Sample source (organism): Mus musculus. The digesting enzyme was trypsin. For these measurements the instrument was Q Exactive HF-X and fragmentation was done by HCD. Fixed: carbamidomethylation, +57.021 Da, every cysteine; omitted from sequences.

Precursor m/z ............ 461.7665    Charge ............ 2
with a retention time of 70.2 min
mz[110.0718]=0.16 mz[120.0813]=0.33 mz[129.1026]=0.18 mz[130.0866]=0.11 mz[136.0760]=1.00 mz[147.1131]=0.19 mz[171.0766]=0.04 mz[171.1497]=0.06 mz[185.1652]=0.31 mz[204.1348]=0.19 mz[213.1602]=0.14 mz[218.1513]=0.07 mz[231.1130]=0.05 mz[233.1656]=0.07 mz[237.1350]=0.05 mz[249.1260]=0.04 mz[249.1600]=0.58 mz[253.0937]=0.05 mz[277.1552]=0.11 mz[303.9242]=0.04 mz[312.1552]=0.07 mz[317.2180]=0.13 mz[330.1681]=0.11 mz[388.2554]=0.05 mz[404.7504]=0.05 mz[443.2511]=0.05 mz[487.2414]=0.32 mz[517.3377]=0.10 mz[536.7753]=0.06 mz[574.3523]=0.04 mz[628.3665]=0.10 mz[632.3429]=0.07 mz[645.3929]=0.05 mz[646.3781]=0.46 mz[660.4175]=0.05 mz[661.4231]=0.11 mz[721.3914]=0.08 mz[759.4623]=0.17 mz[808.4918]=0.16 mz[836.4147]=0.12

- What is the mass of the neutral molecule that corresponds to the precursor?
  921.518 Da, which is the difference m/z − 1.00728 multiplied by 2.

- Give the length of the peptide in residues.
  A total of 8 residues.

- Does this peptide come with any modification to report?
  No reportable modification.

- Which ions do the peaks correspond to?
    136.0760 immonium Y
  249.1600 a2
  646.3781 y6
  147.1131 y1
  204.1348 y2
  129.1026 y1-H2O
  759.4623 y7
  317.2180 y3
  130.0866 y1-NH3
  277.1552 b2
  330.1681 int LES
  517.3377 y5
  628.3665 y6-H2O
  312.1552 int LES-H2O
  443.2511 int LESL

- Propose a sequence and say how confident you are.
  YLESLIGK
Probability: 98%

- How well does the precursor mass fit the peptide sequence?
  Theoretical m/z 461.7658; mass error +1.4 ppm.